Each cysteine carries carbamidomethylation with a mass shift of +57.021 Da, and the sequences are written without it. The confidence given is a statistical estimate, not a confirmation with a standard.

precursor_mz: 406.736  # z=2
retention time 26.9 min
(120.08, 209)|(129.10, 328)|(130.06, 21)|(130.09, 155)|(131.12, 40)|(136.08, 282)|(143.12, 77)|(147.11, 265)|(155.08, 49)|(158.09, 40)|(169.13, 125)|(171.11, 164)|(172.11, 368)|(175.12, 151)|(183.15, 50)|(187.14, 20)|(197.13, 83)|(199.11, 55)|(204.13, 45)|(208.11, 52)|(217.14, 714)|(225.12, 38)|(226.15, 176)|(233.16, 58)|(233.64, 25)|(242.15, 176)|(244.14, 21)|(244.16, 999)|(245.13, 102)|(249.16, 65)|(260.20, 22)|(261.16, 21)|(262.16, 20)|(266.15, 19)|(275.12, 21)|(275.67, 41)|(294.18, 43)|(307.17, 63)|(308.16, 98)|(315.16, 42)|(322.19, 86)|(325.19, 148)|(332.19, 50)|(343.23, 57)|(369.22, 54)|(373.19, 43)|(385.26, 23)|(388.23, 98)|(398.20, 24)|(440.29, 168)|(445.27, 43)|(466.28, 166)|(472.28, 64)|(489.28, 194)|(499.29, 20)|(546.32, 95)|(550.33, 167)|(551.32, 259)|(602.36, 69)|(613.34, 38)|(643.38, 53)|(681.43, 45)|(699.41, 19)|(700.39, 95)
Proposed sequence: MLQPVPK
Posterior probability: 99%
Bonds covered: 6 of 6
Residues whose order the peaks leave open: none
Assignments: 129.10: y1-18, 130.09: y1-17, 147.11: y1, 217.14: a2, 226.15: y2-18, 244.16: y2, 245.13: b2, 294.18: internal PVP, 325.19: internal QPV, 343.23: y3, 373.19: b3, 440.29: y4, 551.32: y5-17, 681.43: y6

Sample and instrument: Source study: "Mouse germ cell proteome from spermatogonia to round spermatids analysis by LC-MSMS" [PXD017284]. This sample is of Mus musculus origin. Proteolysis: trypsin. MS/MS on Q Exactive HF, fragmentation by HCD.